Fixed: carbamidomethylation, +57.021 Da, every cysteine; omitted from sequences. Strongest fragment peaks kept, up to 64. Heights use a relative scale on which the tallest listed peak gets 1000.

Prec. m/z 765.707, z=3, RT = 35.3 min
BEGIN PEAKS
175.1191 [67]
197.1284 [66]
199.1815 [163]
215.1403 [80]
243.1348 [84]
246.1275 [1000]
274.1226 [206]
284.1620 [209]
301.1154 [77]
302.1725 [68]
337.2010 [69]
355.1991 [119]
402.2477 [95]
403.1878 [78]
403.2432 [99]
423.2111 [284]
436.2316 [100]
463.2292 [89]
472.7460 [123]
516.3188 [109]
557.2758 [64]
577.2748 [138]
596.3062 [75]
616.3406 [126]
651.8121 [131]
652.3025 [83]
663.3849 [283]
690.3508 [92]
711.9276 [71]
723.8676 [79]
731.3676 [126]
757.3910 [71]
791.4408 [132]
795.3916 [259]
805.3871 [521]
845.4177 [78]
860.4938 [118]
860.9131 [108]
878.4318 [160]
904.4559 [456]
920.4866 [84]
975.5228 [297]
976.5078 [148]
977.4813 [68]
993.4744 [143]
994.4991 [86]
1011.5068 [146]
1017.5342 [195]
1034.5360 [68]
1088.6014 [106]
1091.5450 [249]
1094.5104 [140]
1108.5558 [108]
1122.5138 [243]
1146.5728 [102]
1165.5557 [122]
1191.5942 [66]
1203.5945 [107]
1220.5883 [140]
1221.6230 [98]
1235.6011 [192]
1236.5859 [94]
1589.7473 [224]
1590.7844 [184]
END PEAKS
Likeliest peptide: CISTLMPEKIEDFDVDNIR
Estimated confidence: 99%
PTMs: only the fixed ones | Share of listed intensity explained: 34% | Backbone bonds with an ion: 11 of 18 | Precursor neutral mass: 2294.099 Da | Order taken from the database: C1-I2, S3-L5, P7-K9, V15-D16, N17-I18
Annotation: [(175.1191, "y1"), (246.1275, "a2"), (274.1226, "b2"), (284.1620, "int(IST-18)"), (302.1725, "int(IST)"), (355.1991, "int(PEK)"), (402.2477, "y3"), (557.2758, "b5-18"), (616.3406, "y5"), (731.3676, "y6"), (795.3916, "y13^2"), (860.9131, "y14^2"), (878.4318, "y7"), (993.4744, "y8"), (1011.5068, "y17^2"), (1122.5138, "y9"), (1235.6011, "y10")]

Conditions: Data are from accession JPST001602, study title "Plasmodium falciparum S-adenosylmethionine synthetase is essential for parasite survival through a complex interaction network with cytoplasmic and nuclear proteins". Sample details: organism: Plasmodium falciparum; strain: NF54; extract: streptavidin pull-down of biotinylated proteins; method: nanoLC-MS/MS Orbitrap Exploris 480 DDA positive mode. Enzyme used for proteolysis: trypsin. MS/MS fragmentation: HCD.